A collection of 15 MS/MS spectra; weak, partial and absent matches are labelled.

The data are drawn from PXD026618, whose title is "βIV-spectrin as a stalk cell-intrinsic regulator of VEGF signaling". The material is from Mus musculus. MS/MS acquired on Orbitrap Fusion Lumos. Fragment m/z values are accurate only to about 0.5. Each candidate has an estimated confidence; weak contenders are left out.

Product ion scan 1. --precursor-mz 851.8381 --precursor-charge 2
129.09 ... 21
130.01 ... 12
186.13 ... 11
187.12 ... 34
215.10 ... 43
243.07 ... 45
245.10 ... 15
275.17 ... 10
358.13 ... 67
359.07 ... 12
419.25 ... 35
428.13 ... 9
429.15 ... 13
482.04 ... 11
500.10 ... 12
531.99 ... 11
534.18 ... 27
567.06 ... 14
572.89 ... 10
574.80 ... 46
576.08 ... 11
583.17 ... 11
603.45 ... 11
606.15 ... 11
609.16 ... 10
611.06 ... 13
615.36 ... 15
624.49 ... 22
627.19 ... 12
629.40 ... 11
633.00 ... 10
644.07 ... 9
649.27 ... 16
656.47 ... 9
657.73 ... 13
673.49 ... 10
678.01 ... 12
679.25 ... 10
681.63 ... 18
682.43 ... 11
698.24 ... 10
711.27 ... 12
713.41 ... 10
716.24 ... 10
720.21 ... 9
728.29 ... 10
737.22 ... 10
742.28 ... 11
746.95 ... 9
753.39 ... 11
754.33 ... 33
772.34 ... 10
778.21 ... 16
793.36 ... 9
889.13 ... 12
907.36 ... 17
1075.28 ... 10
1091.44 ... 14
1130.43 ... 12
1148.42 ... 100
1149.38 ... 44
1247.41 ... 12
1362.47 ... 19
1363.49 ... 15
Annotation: -
Sequence: no reliable match

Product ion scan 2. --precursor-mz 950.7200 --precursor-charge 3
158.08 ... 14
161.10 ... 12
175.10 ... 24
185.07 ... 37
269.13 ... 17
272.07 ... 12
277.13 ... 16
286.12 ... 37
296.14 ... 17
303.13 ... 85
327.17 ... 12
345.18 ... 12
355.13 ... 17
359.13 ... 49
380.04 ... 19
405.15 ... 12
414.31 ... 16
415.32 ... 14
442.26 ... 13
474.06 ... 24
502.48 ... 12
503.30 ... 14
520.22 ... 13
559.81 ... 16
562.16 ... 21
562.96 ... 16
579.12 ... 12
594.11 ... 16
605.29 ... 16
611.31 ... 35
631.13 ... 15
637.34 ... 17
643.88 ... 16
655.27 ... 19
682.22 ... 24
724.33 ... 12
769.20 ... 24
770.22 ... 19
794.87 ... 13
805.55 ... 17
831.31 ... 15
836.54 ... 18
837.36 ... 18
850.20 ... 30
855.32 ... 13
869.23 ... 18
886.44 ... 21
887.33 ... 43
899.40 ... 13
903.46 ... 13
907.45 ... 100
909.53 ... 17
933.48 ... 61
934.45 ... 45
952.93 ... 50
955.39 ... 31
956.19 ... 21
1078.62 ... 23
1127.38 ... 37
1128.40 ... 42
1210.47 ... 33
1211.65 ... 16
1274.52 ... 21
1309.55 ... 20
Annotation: y(1)-NH3 (158.08) | a(2) (161.10) | y(1) (175.10) | y(2) (272.07) | b(3) (286.12) | a(4) (345.18) | b(4)-H2O (355.13) | y(3) (359.13) | y(5) (611.31) | y(6) (682.22) | y(7) (769.20) | y(16)(2+) (831.31) | y(17)-H2O(2+) (886.44) | y(18)(2+) (952.93) | y(9) (955.39) | y(9)+i (956.19) | y(11) (1127.38) | y(12) (1274.52)
Sequence: TSPSEGAMANDESAEVM(ox)GDGESAHDSPR
Estimated confidence: 90%
Also possible: TSPSEGAM(ox)ANDESAEVMGDGESAHDSPR (5%)

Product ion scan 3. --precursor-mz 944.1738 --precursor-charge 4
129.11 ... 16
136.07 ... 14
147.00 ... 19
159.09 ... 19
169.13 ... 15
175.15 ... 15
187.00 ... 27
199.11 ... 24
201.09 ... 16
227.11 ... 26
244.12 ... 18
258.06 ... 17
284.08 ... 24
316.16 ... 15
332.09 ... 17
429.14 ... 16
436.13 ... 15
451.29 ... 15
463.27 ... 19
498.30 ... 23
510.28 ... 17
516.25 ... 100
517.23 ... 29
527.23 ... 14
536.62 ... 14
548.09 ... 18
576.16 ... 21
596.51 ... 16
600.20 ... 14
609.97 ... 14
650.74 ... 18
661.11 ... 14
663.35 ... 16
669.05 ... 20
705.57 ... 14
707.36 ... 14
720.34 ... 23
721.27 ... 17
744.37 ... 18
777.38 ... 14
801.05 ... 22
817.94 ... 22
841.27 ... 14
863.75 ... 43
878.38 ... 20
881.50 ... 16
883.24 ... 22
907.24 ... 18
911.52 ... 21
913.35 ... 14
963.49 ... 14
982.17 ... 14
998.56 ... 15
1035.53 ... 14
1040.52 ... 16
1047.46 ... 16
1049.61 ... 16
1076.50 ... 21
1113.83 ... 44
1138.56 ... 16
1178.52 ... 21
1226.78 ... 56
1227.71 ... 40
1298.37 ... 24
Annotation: Imm-Y (136.07) | y(1) (147.00) | b(2) (187.00) | y(2)-NH3 (258.06) | b(3) (316.16) | y(6)(2+) or b(6)(2+) (332.09) | y(5) (516.25) | y(5)+i (517.23) | b(5) (576.16) | y(6) (663.35) | y(7) (720.34) | y(16)(2+) (878.38) | y(8) (883.24) | b(8) (907.24) | y(18)(2+) (963.49) | y(21)(2+) (1113.83) | y(22)(2+) (1178.52) | y(23)(2+) (1226.78)
Sequence: ADEM(ox)LSEDVSVEPEGDQGLESLQGKDDYGFPGSQK picked at isotope +1
Estimated confidence: 98%
Also possible: none in contention

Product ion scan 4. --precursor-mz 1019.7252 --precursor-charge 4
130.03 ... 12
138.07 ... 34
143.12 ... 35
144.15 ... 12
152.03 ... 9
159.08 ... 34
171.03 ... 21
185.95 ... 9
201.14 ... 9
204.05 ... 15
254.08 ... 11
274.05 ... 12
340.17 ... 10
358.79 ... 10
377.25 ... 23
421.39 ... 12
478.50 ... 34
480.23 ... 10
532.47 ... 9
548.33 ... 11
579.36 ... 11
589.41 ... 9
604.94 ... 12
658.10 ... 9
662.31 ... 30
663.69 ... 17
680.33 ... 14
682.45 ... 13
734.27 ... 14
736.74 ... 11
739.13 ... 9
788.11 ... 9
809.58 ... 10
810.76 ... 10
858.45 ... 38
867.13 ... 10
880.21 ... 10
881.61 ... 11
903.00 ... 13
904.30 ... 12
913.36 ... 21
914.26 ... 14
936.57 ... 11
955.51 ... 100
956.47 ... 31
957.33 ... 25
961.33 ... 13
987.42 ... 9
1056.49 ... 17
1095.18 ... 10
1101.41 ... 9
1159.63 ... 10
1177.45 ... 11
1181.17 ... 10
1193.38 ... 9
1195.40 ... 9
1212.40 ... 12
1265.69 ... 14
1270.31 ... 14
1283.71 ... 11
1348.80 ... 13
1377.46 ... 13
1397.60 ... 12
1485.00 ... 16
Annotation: -
Sequence: not identified

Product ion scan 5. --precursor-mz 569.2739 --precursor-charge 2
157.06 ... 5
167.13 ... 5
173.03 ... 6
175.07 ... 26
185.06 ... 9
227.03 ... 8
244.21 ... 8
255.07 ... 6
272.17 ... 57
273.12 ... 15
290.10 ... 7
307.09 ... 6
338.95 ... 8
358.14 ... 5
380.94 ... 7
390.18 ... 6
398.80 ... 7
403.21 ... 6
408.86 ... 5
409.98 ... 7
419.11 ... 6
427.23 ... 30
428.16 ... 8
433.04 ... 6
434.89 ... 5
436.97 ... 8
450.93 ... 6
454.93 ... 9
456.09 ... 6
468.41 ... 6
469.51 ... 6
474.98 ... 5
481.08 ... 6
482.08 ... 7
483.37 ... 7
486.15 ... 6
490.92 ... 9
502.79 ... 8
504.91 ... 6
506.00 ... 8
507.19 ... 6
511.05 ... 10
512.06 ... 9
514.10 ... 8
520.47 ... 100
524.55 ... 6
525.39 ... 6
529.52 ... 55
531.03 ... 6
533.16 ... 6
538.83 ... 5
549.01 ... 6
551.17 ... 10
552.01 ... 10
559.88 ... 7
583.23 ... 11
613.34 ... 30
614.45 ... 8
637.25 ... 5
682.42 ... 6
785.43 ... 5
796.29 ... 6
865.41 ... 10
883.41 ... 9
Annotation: y(1)-H2O (157.06) | y(1) (175.07) | b(2)-NH3 (227.03) | b(2) (244.21) | y(2)-H2O (272.17) | y(2) (290.10) | b(3) (358.14) | y(3) (403.21) | b(4)-H3PO4 (427.23) | b(4)-H3PO4+i (428.16) | precursor-H3PO4(2+) (520.47) | y(5) (613.34) | y(5)+i (614.45) | b(6)-H3PO4 (637.25) | y(6)-H3PO4 (682.42) | y(7)-H3PO4 (796.29) | b(8)-H3PO4 (865.41)
Sequence: SRNS(ph)PLLDR
Estimated confidence: 90%
Also possible: none in contention

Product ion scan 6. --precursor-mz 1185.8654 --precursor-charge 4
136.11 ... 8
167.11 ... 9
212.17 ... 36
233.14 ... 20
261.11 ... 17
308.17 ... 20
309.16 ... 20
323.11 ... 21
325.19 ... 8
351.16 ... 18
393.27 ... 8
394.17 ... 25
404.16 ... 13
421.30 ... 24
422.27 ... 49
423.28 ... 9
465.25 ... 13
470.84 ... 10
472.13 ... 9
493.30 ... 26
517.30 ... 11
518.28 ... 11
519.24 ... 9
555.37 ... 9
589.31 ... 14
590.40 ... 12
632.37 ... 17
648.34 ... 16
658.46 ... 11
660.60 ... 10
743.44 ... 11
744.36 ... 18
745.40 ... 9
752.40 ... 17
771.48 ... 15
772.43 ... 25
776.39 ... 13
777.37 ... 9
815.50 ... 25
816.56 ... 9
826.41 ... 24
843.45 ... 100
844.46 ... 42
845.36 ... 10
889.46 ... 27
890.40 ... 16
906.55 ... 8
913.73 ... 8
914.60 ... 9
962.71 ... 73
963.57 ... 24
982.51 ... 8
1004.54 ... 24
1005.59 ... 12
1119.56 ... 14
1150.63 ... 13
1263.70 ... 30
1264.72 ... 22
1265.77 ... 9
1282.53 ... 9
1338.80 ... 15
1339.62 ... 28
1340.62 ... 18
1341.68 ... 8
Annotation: -
Sequence: not identified

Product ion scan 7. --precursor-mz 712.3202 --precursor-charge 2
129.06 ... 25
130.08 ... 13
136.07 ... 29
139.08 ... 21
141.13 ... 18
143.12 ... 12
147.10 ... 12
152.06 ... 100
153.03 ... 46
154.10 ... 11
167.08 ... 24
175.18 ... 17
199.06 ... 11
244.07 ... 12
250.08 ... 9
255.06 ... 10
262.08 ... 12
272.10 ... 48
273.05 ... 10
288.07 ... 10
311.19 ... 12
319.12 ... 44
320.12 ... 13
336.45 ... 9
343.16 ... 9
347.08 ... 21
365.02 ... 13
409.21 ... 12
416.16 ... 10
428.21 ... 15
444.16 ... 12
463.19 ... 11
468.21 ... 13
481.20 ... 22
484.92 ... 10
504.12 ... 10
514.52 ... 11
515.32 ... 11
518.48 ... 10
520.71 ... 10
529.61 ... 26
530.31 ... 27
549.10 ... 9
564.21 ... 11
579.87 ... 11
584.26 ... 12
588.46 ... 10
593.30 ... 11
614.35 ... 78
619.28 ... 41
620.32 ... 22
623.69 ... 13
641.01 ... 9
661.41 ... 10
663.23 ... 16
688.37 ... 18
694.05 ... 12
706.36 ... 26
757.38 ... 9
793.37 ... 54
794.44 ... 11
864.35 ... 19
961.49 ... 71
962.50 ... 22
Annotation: y(1) (175.18) | b(2) (199.06) | y(2)-NH3 (255.06) | y(2) (272.10) | b(4)-H3PO4 (365.02) | y(3) (409.21) | b(4) (463.19) | y(9)(2+) (481.20) | y(5) (619.28) | y(5)+i (620.32) | y(6)-H2O (688.37) | y(6) (706.36) | y(7) (793.37) | y(7)+i (794.44) | y(8) (864.35) | y(9) (961.49) | y(9)+i (962.50)
Sequence: (pyro)-QSS(ph)PPASSPIHPR
Estimated confidence: 95%
Also possible: none in contention

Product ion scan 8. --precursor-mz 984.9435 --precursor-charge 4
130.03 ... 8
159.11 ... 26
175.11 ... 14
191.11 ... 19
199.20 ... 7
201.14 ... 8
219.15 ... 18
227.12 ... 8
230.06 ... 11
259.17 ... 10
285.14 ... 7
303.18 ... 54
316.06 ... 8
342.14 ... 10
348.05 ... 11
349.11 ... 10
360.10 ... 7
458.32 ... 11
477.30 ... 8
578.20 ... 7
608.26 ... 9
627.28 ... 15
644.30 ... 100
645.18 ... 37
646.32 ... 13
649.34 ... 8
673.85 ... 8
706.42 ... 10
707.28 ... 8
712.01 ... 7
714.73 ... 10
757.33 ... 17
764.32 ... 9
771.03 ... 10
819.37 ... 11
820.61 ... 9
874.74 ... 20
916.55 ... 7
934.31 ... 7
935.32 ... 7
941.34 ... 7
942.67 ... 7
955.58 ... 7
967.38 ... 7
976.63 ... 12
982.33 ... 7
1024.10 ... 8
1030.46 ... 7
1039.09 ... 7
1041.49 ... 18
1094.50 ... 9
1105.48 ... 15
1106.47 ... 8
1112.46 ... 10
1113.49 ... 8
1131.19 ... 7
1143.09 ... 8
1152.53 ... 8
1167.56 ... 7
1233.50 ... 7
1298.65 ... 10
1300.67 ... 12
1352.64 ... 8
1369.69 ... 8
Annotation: -
Sequence: none found

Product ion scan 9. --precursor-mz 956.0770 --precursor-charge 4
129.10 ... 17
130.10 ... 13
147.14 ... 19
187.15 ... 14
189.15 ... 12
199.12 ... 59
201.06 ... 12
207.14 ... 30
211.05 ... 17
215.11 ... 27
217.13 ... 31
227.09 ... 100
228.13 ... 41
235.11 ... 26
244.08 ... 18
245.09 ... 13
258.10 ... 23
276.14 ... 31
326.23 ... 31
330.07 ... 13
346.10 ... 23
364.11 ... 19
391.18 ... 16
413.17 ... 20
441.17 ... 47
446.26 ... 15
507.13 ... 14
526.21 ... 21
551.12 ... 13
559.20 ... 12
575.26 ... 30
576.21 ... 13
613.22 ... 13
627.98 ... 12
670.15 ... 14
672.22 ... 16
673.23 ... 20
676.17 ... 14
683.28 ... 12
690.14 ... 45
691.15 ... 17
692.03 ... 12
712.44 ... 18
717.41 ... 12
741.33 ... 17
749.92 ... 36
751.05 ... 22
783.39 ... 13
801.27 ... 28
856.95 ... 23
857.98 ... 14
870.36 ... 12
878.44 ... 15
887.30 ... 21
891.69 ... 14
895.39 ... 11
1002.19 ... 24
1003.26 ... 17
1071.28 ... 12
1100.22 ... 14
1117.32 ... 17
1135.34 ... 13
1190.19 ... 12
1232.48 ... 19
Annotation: -
Sequence: no confident match

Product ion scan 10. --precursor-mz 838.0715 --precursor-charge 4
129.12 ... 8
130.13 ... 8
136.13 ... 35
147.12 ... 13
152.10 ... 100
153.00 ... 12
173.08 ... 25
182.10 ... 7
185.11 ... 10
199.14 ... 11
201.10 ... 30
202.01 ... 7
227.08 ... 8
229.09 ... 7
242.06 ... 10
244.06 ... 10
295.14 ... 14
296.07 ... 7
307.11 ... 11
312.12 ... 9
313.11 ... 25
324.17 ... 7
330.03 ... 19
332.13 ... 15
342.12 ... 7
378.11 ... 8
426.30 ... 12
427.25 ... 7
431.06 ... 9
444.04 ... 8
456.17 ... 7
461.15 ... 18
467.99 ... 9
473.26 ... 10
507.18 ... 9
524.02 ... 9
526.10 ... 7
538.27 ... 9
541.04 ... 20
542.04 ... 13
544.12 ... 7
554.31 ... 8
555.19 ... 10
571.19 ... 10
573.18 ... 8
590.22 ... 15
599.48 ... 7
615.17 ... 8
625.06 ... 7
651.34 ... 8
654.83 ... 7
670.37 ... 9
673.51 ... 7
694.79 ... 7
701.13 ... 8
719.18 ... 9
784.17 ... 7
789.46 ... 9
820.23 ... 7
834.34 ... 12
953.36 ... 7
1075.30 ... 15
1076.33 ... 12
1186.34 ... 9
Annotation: -
Sequence: unassigned

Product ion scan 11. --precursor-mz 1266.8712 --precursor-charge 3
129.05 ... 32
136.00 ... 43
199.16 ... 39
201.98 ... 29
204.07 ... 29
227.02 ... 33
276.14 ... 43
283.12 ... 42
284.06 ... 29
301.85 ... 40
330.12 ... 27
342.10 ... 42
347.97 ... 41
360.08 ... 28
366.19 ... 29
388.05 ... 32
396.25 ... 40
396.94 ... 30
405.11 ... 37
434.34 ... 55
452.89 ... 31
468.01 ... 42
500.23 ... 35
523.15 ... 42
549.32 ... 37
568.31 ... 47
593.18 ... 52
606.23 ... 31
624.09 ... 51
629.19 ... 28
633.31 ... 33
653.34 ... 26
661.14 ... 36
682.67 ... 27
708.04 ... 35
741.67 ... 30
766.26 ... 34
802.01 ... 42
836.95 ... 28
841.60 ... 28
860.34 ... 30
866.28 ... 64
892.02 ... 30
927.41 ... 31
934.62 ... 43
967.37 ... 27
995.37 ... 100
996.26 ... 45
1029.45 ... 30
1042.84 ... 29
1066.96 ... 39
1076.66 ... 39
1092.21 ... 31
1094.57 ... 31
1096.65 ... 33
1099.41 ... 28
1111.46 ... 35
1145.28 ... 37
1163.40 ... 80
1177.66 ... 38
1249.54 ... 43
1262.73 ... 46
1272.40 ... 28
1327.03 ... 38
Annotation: -
Sequence: no reliable match

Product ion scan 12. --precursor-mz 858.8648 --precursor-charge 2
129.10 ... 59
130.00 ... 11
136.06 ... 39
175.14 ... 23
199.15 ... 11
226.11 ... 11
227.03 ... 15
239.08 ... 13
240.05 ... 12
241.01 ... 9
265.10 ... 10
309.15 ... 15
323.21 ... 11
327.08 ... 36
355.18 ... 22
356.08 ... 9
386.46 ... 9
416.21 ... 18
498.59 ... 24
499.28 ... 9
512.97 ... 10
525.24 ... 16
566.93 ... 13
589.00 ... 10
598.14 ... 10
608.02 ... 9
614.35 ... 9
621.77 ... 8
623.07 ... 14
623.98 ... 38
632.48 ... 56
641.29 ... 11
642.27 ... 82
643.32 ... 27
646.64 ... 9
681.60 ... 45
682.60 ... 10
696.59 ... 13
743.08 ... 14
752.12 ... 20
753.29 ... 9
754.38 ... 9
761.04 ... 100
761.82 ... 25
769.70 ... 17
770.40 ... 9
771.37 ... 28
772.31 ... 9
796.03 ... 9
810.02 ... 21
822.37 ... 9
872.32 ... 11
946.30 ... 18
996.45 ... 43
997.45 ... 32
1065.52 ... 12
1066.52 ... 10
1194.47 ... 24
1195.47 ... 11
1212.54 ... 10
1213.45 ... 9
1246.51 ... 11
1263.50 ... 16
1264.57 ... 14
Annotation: y(1) (175.14) | b(3)-H3PO4 (327.08) | y(6)(2+) (386.46) | y(3) (416.21) | y(11)-H3PO4(2+) (641.29) | y(5) (642.27) | y(5)+i (643.32) | y(6)-NH3 or y(12)(2+) (754.38) | y(6) (771.37) | y(6)+i (772.31) | precursor-H3PO4(2+) (810.02) | b(7) (946.30) | y(8) (996.45) | y(8)+i (997.45) | y(9)-H3PO4 (1065.52) | y(9)-H3PO4+i (1066.52)
Sequence: (ac)-S(ph)KSES(ph)PKEPEQLR
Estimated confidence: 70%
Also possible: SK(ac)S(ph)ES(ph)PKEPEQLR (15%); S(ph)K(ac)SES(ph)PKEPEQLR (10%)

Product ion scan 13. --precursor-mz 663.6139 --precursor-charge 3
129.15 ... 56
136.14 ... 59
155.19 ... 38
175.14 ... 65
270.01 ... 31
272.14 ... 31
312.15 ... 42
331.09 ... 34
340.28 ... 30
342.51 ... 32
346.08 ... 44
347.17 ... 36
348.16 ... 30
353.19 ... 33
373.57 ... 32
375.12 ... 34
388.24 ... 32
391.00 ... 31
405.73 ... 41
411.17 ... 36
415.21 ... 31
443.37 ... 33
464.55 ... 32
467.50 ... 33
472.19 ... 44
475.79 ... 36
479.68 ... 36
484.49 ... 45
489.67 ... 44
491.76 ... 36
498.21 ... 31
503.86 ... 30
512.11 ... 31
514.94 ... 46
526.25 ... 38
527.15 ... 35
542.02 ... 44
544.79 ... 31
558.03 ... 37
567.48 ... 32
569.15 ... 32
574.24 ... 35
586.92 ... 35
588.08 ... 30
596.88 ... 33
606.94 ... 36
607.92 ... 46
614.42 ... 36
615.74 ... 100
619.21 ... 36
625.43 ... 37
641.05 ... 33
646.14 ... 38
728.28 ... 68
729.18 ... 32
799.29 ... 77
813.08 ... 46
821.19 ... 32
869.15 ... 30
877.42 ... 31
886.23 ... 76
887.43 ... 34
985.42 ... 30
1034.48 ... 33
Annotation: y(1) (175.14) | y(2) (312.15) | y(3) (411.17) | y(4) (526.25) | y(6) (728.28) | y(6)+i (729.18) | y(7) (799.29) | y(8) (886.23) | y(9) (985.42)
Sequence: SSS(ph)M(ox)SSIDLVSASDDVHR
Estimated confidence: 25%
Also possible: SSSM(ox)S(ph)SIDLVSASDDVHR (20%); SS(ph)SM(ox)SSIDLVSASDDVHR (20%); S(ph)SSM(ox)SSIDLVSASDDVHR (15%)

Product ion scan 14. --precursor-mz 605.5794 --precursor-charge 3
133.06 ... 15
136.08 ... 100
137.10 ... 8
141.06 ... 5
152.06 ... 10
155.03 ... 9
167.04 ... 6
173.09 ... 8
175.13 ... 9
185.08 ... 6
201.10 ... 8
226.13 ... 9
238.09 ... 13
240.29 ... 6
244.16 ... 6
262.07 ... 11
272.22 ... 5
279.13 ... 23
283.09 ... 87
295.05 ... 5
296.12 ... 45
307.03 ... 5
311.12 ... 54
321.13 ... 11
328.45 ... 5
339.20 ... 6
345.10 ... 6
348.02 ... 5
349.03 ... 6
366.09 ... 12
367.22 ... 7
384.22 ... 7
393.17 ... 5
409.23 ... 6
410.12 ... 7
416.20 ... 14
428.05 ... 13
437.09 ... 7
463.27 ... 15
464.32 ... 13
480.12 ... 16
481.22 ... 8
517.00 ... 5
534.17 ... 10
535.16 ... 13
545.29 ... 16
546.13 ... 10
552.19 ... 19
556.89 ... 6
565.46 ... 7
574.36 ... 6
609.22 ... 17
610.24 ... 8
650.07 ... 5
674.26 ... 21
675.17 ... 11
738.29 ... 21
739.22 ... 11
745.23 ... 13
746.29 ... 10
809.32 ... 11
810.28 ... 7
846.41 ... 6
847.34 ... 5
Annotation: -
Sequence: unidentified

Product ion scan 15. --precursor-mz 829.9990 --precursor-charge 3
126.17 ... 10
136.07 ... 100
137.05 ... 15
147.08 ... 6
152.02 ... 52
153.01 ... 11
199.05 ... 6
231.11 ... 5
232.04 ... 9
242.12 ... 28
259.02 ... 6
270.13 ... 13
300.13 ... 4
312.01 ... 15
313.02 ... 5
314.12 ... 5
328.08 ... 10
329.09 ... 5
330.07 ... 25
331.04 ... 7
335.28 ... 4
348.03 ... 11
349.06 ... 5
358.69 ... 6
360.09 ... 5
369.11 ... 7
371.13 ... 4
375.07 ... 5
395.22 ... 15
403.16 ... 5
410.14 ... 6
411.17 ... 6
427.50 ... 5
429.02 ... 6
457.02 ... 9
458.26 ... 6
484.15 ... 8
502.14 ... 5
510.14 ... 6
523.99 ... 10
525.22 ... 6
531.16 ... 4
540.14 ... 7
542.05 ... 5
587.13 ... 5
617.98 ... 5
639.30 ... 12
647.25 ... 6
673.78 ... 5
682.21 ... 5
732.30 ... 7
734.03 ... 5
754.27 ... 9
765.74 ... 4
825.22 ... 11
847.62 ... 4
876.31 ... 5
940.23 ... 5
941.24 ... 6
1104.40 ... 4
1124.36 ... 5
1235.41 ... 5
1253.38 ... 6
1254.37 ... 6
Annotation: Imm-Y (136.07) | y(2) (232.04) | a(2) (242.12) | b(2) (270.13) | b(3) (369.11) | y(3) (395.22) | b(4) (484.15) | y(4) (510.14) | y(5) (639.30) | b(5) (647.25) | y(6) (754.27) | b(12)-H2O(2+) (765.74) | y(7) (825.22) | b(15)-H3PO4(2+) (876.31) | y(8) (940.23) | y(10)-H3PO4 (1124.36) | y(11)-H3PO4 (1253.38)
Sequence: K(ac)VVDYSQFQES(ph)DDADEDYGR
Estimated confidence: 65%
Also possible: (ac)-KVVDYS(ph)QFQESDDADEDYGR (25%); (ac)-KVVDYSQFQES(ph)DDADEDYGR (5%)